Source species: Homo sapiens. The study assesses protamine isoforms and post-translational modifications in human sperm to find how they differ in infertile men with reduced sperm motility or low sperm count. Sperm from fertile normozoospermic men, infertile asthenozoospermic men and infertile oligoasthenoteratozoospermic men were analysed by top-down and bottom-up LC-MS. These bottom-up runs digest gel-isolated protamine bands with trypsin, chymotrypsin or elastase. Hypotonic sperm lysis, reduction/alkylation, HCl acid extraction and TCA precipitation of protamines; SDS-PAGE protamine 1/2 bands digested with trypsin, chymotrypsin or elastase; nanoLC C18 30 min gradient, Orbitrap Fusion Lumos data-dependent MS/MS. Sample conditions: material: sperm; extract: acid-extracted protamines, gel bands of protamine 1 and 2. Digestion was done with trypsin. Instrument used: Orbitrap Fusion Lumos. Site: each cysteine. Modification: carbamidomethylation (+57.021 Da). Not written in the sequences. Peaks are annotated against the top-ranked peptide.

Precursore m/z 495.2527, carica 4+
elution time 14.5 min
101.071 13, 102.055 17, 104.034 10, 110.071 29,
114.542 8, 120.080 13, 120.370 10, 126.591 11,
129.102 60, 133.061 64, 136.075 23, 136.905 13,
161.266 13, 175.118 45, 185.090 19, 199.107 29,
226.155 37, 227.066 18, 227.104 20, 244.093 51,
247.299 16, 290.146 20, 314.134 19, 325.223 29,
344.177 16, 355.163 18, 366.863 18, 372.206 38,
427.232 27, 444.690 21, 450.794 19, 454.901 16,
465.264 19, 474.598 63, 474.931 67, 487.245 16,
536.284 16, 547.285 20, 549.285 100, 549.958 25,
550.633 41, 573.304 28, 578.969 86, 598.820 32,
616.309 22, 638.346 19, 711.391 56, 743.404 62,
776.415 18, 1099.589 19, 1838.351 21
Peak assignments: 101.071 is immonium Q | 102.055 is immonium E | 175.118 is y1 | 185.090 is int SP | 199.107 is int PE-CO | 226.155 is int PK | 227.066 is b2-NH3 | 227.104 is int PE | 244.093 is b2 | 290.146 is y2 | 314.134 is int SPE | 325.223 is int PKV | 355.163 is int PEQ | 372.206 is y6^2 | 427.232 is y7-H2O^2 | 474.598 is y12^3 | 474.931 is y12^3+i | 547.285 is y4 | 549.285 is y9^2 | 549.958 is y14^3 | 578.969 is y15^3 | 598.820 is y10^2 | 711.391 is y12^2 | 743.404 is y6
Best match: DQSPEPKVPEQPVKEDR
How sure: 0.99
Alternatives: -
Formula: C84H136N24O31; Theoretical neutral mass: 1976.9803 Da; Mass error: +0.7 ppm; Explained intensity: 61%; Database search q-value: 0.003; Protein: A-kinase anchor protein 3 (AKAP3, O75969); Residues: 610-626; Organism: Homo sapiens; Precursor neutral mass: 1976.982 Da; Order taken from the database: D1-Q2, P4-E5, P6-K7, P9-Q11, P12-V13, K14-E15